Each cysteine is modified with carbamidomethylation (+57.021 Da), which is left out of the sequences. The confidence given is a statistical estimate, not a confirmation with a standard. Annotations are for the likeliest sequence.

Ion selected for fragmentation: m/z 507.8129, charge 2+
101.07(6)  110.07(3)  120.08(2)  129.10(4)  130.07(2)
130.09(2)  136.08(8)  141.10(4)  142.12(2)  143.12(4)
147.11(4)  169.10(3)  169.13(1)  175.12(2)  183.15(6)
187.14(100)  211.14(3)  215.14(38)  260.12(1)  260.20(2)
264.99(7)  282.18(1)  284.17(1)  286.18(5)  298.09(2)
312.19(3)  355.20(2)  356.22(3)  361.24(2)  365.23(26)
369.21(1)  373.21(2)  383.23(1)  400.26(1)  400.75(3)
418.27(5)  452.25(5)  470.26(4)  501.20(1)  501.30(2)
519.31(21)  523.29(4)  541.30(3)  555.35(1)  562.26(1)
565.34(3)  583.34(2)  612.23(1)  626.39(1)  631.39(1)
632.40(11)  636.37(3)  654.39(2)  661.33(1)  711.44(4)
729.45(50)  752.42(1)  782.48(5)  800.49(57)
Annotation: 147.11 -> y1 +K; 260.20 -> y2 +I; 361.24 -> y3 +T; 418.27 -> y4 +G; 519.31 -> y5 +T; 632.40 -> y6 +I; 729.45 -> y7 +P; 365.23 -> y7++; 800.49 -> y8 +A; 400.75 -> y8++; 215.14 -> b2 +TI; 286.18 -> b3 +A; 383.23 -> b4 +P; 654.39 -> b7 +ITG; 129.10 -> y1-H2O; 130.09 -> y1-NH3; 400.26 -> y4-H2O; 501.30 -> y5-H2O; 711.44 -> y7-H2O; 356.22 -> y7-H2O++; 782.48 -> y8-H2O; 636.37 -> b7-H2O; 187.14 -> a2; 626.39 -> a7; 141.10 -> internal AP-CO; 169.10 -> internal AP; 183.15 -> internal PI-CO; 211.14 -> internal PI; 260.12 -> internal TGT; 282.18 -> internal IAP; 312.19 -> internal PIT; 369.21 -> internal PITG; 373.21 -> internal ITGT; 470.26 -> internal PITGT; 583.34 -> internal PITGTI
Suggested sequence: TIAPITGTIK
Confidence in the match: confident, 99%
Next best: none
PTMs: none
Monoisotopic mass: 1013.6121 Da
Precursor error: -0.8 ppm
Explained intensity: 85%

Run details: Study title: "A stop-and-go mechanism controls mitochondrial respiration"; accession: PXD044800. The specimen is from Saccharomyces cerevisiae. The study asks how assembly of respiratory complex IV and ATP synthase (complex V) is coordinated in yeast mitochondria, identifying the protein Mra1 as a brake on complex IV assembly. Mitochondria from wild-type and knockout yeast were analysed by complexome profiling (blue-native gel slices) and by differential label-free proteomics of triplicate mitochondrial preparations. Sample conditions: material: mitochondria. Proteins were proteolysed with trypsin. The spectra were recorded on Orbitrap Exploris 480.